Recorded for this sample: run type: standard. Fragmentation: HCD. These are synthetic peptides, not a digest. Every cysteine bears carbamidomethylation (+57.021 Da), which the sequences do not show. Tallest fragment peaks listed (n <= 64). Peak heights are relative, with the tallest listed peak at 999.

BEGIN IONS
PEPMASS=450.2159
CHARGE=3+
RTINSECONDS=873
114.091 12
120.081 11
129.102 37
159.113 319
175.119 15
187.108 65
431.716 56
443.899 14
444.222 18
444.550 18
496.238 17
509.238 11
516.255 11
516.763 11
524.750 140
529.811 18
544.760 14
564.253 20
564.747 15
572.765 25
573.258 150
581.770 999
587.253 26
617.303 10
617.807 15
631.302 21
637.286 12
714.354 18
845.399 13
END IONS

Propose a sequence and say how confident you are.
- SVNGESGSRNWR (99%)

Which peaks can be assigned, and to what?
ion	m/z
a2+	159.11
y1+	175.12
b2+	187.11
y7++	431.72
y8++	496.24
y9++	524.75
y10-H2O++	572.77
y10-NH3++	573.26
y10++	581.77
y11++	631.30
y7-NH3+	845.40